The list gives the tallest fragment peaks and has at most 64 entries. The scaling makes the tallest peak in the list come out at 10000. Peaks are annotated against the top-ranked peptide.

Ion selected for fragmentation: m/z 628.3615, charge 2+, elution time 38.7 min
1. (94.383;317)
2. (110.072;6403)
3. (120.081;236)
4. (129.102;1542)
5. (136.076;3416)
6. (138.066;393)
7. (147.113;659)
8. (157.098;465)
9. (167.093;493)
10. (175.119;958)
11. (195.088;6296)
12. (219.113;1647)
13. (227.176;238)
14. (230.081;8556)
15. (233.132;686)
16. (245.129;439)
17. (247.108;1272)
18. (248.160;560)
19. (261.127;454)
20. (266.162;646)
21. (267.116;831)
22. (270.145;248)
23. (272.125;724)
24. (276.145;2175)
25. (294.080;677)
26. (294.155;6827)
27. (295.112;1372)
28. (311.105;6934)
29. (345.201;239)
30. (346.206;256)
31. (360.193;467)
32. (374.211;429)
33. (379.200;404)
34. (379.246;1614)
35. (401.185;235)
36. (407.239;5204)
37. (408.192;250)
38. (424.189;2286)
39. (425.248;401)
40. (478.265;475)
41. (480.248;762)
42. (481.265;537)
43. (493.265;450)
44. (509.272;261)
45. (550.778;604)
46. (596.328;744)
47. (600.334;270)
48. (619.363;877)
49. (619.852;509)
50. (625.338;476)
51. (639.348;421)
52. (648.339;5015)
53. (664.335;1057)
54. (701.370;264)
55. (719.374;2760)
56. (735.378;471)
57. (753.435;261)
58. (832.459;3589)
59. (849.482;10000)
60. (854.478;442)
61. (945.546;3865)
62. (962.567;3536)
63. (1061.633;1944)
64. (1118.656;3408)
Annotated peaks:
175.12: y1
639.35: y5
849.48: y7
425.25: y7 2+
962.57: y8
1061.63: y9
1118.66: y10
195.09: b2
294.16: b3
407.24: b4
832.46: y7-NH3
945.55: y8-NH3
276.15: b3-H2O
167.09: a2
266.16: a3
379.25: a4
619.85: precursor-NH3 2+
129.10: internal-GV-CO
157.10: internal-GV
110.07: imm(H)
136.08: imm(Y)
Proposed peptides:
#1 HGVIPLSTYLR [secure]
Modifications: none
Calculated mass: 1254.7085 Da
Precursor mass error: -0.0 ppm
Share of listed intensity explained: 58%
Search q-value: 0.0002
Protein match: Large ribosomal subunit protein eL21 (PSYICH_LOCUS839, A0A9P0G1U1)
Protein positions: 22-32
Taxon: Psylliodes chrysocephalus
Precursor neutral mass: 1254.708 Da
Residues the ladder does not order: P5-L6, S7-L10
Further peaks fit a co-eluting peptide: YM[+15.9949]ILAPATMTK (2+, m/z 628.33): y1 147.11, y2 248.16, b2 311.11, y3 379.20, b3 424.19, y4 480.25, y6 648.34, y7 719.37

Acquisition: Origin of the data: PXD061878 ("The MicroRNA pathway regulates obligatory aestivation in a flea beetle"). The sample material stems from Psylliodes chrysocephalus. Proteins were cut into peptides with trypsin. Instrument used: Q Exactive. Fragmentation used: HCD.